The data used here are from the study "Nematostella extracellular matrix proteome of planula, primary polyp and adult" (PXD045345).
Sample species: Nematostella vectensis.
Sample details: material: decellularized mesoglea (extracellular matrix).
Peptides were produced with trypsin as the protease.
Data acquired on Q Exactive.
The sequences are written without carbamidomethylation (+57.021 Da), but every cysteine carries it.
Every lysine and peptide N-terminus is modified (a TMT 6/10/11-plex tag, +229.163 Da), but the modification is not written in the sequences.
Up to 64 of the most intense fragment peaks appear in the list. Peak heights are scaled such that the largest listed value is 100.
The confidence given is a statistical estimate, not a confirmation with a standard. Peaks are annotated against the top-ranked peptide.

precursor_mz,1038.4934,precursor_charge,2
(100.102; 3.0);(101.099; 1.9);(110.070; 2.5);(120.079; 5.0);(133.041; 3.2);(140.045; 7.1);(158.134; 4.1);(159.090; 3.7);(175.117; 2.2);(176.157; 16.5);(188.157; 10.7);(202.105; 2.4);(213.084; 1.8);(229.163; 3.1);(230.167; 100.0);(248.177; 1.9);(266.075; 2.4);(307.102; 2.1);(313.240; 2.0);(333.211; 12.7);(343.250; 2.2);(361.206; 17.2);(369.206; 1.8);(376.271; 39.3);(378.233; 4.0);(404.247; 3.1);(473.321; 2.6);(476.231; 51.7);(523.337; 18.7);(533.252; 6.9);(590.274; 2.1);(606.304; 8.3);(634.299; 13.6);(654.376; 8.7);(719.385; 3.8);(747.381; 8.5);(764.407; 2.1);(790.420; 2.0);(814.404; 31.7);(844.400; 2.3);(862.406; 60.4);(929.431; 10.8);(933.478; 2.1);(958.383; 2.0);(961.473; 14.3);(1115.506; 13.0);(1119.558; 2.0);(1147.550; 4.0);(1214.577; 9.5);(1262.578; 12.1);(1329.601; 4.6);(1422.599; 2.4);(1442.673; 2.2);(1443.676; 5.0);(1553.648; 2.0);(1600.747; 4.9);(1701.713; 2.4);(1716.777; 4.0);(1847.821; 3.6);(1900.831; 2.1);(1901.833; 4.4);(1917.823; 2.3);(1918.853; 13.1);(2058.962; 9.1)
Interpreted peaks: 376.271 = y1+ +K, 523.337 = y2+ +F, 654.376 = y3+ +M, 814.404 = y4+ +C, 929.431 = y5+ +D, 1115.506 = y6+ +W, 1214.577 = y7+ +V, 1329.601 = y8+ +D, 1442.673 = y9+ +L, 1600.747 = y11+ +GT, 361.206 = b1+ +M, 476.231 = b2+ +D, 533.252 = b3+ +G, 634.299 = b4+ +T, 747.381 = b5+ +L, 862.406 = b6+ +D, 961.473 = b7+ +V, 1147.550 = b8+ +W, 1262.578 = b9+ +D, 1422.599 = b10+ +C, 1553.648 = b11+ +M, 844.400 = b6-H2O+, 333.211 = a1+, 606.304 = a4+, 719.385 = a5+, 933.478 = a7+, 1119.558 = a8+, 120.079 = imm(F), 133.041 = imm(C(cam)), 159.090 = imm(W), 230.167 = cleaved tag
First choice: MDGTLDVWDCMFK
Posterior probability: 0.99
Modifications: only the fixed ones
Formula: C86[13C]8H144N18[15N]2O26S3
Calculated mass: 2074.9932 Da
Protein: Dynein intermediate chain 3, ciliary (NEMVEDRAFT_v1g186877, A7S8B8)
Position in protein: 424-436
Residues whose order the peaks leave open: none